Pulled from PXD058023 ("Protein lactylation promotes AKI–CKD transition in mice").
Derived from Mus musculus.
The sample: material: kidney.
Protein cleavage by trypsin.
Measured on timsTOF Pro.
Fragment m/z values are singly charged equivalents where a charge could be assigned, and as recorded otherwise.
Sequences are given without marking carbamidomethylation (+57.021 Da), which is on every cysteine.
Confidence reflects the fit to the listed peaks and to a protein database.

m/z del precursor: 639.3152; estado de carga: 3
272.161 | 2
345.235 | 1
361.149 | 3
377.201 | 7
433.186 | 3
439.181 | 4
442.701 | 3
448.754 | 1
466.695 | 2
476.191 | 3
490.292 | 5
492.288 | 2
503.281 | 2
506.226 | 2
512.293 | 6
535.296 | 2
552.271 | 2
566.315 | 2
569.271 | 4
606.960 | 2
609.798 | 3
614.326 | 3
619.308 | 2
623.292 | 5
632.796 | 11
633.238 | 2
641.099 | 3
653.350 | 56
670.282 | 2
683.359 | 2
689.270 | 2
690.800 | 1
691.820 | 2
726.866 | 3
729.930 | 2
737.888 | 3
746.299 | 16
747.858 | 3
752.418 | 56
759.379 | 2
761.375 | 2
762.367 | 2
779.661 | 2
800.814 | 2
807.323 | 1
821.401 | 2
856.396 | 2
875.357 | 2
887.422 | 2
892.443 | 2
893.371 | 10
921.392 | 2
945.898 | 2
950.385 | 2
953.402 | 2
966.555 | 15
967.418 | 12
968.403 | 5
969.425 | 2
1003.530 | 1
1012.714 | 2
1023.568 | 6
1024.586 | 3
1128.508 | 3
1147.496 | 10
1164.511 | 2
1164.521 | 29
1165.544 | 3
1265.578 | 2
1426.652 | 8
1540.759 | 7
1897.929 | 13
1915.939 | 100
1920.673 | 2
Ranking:
#1 DKDQSDGFGK(hib)VYITEK - strong
PTMs: hydroxyisobutyrylation on K10 | Formula: C84H130N20O31 | Matched intensity: 72% | Bond coverage: 8 of 15 | From protein: Scinderin (Scin, Q60604) | Neutral mass: 1914.924 Da | Order not shown by the fragments: D1-D6, T14-K16
Fragment assignments:
ion	m/z
y3+	377.201
y4+	490.292
y5+	653.350
y6+	752.418
y7+	966.555
y8+	1023.568
y8++	512.293
y10++	614.326
b6+	689.270
b7+	746.299
b8+	893.371
b9+	950.385
b10+	1164.521
b12+	1426.652
y8-H2O++	503.281
y13-NH3+	1540.759
y15-NH3++	892.443
b8-H2O+	875.357
b9-H2O++	466.695
b10-NH3+	1147.496
b11-H2O++	623.292
b13-H2O++	761.375
p+	1915.939
int. GK(hib)	272.161